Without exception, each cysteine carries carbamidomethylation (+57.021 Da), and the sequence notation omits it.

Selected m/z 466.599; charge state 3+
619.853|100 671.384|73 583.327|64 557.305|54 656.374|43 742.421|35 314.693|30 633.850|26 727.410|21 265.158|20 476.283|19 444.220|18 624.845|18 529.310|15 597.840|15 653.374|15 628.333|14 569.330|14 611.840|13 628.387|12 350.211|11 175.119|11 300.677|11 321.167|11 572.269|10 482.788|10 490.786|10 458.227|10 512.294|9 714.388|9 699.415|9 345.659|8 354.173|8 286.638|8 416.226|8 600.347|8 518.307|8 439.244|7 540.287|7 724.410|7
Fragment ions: 416.23 -> a(4); 439.24 -> internal PRAN; 444.22 -> b(4); 490.79 -> b(9)²⁺; 529.31 -> a(5); 540.29 -> internal PRANT; 557.31 -> b(5); 583.33 -> b(11)²⁺; 624.85 -> b(12)-H2O²⁺; 633.85 -> b(12)²⁺; 653.37 -> y(6)-H2O; 656.37 -> b(6); 671.38 -> y(6); 699.42 -> a(7); 724.41 -> y(7)-H2O; 727.41 -> b(7); 742.42 -> y(7)
Plausible peptides: {"GTRELVAPRANTL": "high"}
Mods: none
Molecular formula: C59H104N20O19
Theoretical neutral mass: 1396.7787 Da
Backbone bonds with an ion: 7 of 12
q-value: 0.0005
Source protein: Epididymis-specific alpha-mannosidase (Man2b2, O54782)
Residues: 563-575
Protein's organism: Mus musculus
Stretches of unproven order: G1-E4, P8-R9, A10-N11

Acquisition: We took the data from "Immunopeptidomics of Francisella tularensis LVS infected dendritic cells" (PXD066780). Protease treatment was omitted before the peptides were measured. The experiment used Q Exactive as its mass spectrometer.